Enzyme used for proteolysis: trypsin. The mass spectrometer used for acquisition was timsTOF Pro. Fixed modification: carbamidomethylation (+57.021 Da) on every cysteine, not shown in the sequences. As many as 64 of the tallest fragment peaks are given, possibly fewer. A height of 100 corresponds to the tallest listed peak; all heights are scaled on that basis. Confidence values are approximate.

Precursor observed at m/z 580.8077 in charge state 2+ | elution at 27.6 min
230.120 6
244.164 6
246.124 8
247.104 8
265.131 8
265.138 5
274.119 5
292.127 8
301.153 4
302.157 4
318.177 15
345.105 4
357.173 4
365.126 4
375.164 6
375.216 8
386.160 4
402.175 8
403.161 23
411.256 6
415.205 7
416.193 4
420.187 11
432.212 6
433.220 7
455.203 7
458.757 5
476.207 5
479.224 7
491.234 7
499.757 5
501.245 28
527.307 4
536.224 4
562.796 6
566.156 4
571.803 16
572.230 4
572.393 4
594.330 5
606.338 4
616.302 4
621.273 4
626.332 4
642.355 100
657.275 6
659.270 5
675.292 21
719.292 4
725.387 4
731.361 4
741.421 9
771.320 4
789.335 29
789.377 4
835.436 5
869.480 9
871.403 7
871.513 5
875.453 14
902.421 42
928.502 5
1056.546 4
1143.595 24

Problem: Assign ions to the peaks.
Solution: 274.12 b2-18; 292.13 b2; 301.15 y3-17; 318.18 y3; 402.18 b3-18; 403.16 b3-17; 420.19 b3; 432.21 y4; 501.25 b4-18; 571.80 precursor-18^2; 616.30 b5; 642.36 y6; 741.42 y7; 869.48 y8

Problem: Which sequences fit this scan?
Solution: QYQVPLNNGK
Assignment confidence: very strong, 99%

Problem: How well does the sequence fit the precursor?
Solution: The calculated value is m/z 580.8066, and the resulting error is +2.0 ppm.

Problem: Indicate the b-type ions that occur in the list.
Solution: b2, b3 and b5.

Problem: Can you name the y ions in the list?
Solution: y3, y4, y6, y7 and y8.

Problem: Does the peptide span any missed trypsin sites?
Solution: Zero.